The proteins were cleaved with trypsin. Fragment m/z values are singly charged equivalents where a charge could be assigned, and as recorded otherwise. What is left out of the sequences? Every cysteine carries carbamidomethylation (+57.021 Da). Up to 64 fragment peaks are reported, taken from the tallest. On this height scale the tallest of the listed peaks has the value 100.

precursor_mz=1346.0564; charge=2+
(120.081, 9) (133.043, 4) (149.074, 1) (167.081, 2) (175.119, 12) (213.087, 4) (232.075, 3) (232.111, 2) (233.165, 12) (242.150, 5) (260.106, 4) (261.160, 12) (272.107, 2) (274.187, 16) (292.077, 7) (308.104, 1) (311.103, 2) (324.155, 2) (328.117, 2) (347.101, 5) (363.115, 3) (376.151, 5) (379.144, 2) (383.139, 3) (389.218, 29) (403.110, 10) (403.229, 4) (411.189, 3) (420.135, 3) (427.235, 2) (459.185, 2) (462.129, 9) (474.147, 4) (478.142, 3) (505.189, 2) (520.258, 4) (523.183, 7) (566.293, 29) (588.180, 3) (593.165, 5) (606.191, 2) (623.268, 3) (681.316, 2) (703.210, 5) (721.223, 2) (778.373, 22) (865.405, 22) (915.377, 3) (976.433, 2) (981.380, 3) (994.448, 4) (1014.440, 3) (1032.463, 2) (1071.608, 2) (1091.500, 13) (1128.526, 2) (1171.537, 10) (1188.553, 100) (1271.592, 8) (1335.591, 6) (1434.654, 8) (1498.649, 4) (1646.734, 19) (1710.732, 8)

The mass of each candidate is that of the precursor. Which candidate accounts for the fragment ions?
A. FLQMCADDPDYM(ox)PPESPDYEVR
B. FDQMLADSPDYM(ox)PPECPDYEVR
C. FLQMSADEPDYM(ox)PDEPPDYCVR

A - FLQMCADDPDYM(ox)PPESPDYEVR. b and y ions that find a matching peak: 17 for A, 6 for B and 5 for C.

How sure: confident
Assignments: 120.081 (F immonium); 133.043 (C(cam) immonium); 175.119 (y1); 213.087 (int DP); 232.075 (int CA); 232.111 (int QM-28); 233.165 (a2); 242.150 (int LQ); 260.106 (int QM); 261.160 (b2); 274.187 (y2); 292.077 (int MC); 324.155 (int PPE); 328.117 (int DDP); 347.101 (int CAD); 363.115 (int MCA); 376.151 (int PDY); 389.218 (b3); 403.229 (y3); 411.189 (int PPES); 420.135 (int QMC); 462.129 (int CADD); 478.142 (int MCAD); 505.189 (int PDYE); 520.258 (b4); 523.183 (int PDYM(ox)); 566.293 (y4); 623.268 (int PPESPD); 681.316 (y5); 778.373 (y6); 865.405 (y7); 976.433 (y8-18); 981.380 (b8); 994.448 (y8); 1091.500 (y9); 1171.537 (y10-17); 1188.553 (y10); 1271.592 (y11-64); 1335.591 (y11); 1434.654 (y12-64); 1498.649 (y12); 1646.734 (y14-64); 1710.732 (y14)